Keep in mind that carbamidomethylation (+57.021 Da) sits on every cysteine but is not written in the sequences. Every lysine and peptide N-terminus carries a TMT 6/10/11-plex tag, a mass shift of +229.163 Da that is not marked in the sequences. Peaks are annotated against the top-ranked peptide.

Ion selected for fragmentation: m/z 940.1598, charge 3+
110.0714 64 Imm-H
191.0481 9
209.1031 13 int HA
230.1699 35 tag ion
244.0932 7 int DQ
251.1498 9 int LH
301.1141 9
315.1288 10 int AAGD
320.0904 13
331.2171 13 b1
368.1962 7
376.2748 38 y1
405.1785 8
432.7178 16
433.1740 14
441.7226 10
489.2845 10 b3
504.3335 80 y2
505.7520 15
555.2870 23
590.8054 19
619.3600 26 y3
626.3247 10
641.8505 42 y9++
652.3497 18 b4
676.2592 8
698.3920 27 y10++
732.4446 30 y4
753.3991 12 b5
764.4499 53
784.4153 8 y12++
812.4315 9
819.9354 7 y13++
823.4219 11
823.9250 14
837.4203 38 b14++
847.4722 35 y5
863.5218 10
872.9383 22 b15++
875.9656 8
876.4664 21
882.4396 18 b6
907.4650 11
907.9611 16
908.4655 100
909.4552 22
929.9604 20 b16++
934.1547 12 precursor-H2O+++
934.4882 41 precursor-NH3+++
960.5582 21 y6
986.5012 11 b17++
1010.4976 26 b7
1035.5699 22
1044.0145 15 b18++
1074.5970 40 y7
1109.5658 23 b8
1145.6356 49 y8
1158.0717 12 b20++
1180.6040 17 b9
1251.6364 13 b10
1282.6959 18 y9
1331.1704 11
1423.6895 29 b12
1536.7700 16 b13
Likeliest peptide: TSAYTEQVAAGDLHANLDIDQK, very strong
Modifications: only the fixed ones; Calculated monoisotopic mass: 2817.4550 Da; Error: +0.9 ppm; Bonds covered: 19 of 21; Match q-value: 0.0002; Observed mass: 2817.458 Da; Order taken from the database: S2-A3, G11-D12

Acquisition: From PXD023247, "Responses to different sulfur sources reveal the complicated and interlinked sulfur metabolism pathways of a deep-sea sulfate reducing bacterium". Taxonomy: Oceanidesulfovibrio marinus. Conditions of this sample: run type: fraction series; strain: CS1; material: cells. The digesting enzyme was trypsin. Instrument: Q Exactive Plus, HCD.